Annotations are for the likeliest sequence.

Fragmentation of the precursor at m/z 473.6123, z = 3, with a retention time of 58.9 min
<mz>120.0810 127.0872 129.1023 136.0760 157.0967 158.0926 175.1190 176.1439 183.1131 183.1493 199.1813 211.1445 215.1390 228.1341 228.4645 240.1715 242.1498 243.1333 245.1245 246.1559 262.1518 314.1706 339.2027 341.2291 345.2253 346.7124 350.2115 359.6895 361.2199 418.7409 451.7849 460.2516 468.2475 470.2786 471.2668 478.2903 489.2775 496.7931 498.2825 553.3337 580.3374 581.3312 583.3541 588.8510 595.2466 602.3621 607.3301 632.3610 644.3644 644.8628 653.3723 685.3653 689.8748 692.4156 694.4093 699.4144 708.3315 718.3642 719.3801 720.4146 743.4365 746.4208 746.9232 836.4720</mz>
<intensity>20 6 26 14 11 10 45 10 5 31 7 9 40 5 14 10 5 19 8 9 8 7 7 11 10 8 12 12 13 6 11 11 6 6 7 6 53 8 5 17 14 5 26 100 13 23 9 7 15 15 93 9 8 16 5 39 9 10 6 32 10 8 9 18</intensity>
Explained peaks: 175.1190 -> y1, 262.1518 -> y2, 361.2199 -> y3, 489.2775 -> y4, 602.3621 -> y5, 699.4144 -> y6, 350.2115 -> y6 2+, 836.4720 -> y7, 418.7409 -> y7 2+, 496.7931 -> y8 2+, 553.3337 -> y9 2+, 588.8510 -> y10 2+, 653.3723 -> y11 2+, 243.1333 -> b2, 314.1706 -> b3, 583.3541 -> b5, 720.4146 -> b6, 158.0926 -> y1-NH3, 245.1245 -> y2-NH3, 471.2668 -> y4-H2O, 580.3374 -> y10-NH3 2+, 644.3644 -> y11-H2O 2+, 644.8628 -> y11-NH3 2+, 215.1390 -> a2, 692.4156 -> a6, 183.1493 -> PI-CO internal, 211.1445 -> PI internal, 228.1341 -> QV internal, 242.1498 -> IQ internal, 339.2027 -> PIQ internal, 341.2291 -> ALR internal, 478.2903 -> ALRH internal
Peptide call: LEALRHPIQVSR
Est. probability: 0.99
Calculated mass: 1417.8154 Da
Precursor error: -0.2 ppm
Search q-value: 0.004
Precursor neutral mass: 1417.815 Da
Order taken from the database: none

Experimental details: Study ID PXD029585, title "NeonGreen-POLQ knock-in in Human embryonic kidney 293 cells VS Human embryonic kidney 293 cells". Source species: Homo sapiens. Sample conditions: strain: HEK-293T; material: nuclear extract; extract: mNeonGreen-Trap immunoprecipitation. The digestion used trypsin. MS/MS on Orbitrap Exploris 480, fragmentation by HCD.